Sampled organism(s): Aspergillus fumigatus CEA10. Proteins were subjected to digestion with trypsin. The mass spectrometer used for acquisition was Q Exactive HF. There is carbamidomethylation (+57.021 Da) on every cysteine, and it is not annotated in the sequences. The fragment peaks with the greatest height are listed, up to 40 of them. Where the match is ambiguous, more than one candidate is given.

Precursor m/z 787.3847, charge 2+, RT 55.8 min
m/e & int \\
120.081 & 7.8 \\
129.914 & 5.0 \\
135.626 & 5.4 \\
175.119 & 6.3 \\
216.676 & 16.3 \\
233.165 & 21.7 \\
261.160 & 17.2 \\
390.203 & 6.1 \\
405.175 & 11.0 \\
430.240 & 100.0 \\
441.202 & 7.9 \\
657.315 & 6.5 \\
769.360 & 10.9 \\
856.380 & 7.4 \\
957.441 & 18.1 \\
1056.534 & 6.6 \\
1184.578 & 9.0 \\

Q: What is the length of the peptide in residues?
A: 14 residues in total.

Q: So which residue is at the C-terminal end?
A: Arginine, symbol R.

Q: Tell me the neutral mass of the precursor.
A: 1572.755 Da [(m/z − 1.00728) × 2].

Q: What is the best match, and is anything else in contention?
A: IFEQVTSHSDPASR (high)

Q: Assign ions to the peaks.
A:
* 120.081 = immonium F
* 175.119 = y1
* 233.165 = a2
* 261.160 = b2
* 390.203 = b3
* 405.175 = internal FEQ
* 430.240 = y4
* 657.315 = y12 2+
* 769.360 = y7
* 957.441 = y9

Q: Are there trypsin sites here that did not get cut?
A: The peptide contains none.

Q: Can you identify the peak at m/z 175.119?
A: At m/z 175.119 the ion is y1, which denotes the last residue (R), charge 1+.